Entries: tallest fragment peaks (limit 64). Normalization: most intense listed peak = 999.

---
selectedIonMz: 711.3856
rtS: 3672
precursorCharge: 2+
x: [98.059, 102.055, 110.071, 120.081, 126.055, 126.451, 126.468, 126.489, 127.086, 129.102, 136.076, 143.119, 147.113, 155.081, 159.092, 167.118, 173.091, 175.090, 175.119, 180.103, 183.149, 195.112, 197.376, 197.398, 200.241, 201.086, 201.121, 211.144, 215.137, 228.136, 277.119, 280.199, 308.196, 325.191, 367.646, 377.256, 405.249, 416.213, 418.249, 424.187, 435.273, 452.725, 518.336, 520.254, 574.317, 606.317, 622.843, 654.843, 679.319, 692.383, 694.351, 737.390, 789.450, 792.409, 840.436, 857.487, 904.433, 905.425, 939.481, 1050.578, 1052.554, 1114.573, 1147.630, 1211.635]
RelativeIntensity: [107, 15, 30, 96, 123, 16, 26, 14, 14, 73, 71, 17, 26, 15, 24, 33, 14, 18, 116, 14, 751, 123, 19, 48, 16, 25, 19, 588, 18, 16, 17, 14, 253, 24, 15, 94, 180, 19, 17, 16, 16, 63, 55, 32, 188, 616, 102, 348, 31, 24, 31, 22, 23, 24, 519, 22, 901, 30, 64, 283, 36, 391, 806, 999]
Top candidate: LPPPIPGMVPM[Oxidation]TR (prob. 0.75); or LPPPIPGM[Oxidation]VPMTR (prob. 0.25)
Too few site-determining ions to place the modification firmly.
Source protein: SH3 domain-containing protein (SMACR_07376, A0A8S8ZRZ9); Observed mass: 1420.757 Da
Explained peaks, taking the likeliest candidate: {"y(11)": 1211.635, "y(8)": 904.433, "y(11)-CH4SO": 1147.630, "a(2)": 183.149, "y(11)++": 606.317, "b(2)": 211.144, "y(8)-CH4SO": 840.436, "y(10)": 1114.573, "y(12)++": 654.843, "y(10)-CH4SO": 1050.578, "b(3)": 308.196, "y(11)-CH4SO++": 574.317, "b(4)": 405.249, "int PP": 195.112, "y(1)": 175.119, "y(12)-CH4SO++": 622.843, "a(4)": 377.256, "y(8)++": 452.725, "b(5)": 518.336, "int PP-CO": 167.118, "y(4)": 520.254, "int PG": 155.081, "int PG-CO": 127.086, "a(3)": 280.199}

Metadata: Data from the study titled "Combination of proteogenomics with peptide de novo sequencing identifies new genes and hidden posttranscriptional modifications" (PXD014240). Species sampled: Sordaria macrospora. Conditions of this sample: strain: R19027 (wild type); genotype: wild type; genome: PRJNA391581; material: mycelium; time: 7 days; medium: BMM liquid medium; method: trypsin digestion, pH 8. Digest: trypsin.